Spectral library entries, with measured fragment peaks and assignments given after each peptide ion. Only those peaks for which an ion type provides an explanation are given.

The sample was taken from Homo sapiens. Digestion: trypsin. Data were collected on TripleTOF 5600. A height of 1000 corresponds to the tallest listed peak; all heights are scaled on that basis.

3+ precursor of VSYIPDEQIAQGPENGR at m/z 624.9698
86.096; 210 Imm-L/I / 187.105; 91 b2 /
213.085; 127 internal PD / 286.645; 101 y5++ /
332.160; 529 b3-H2O / 342.130; 216 internal PDE /
350.170; 241 b3 / 435.258; 251 a4 /
457.211; 119 y4-H2O / 463.264; 159 b4 /
470.189; 539 internal PDEQ / 572.276; 238 y5 /
629.301; 1000 y6 / 654.311; 151 internal PDEQIA /
705.833; 468 y13++ / 739.343; 200 y7-H2O /
740.324; 302 y7-NH3 / 757.354; 631 y7 /
811.365; 101 y8-NH3 / 828.388; 697 y8 /
941.466; 119 y9
Conf.: firm, 99%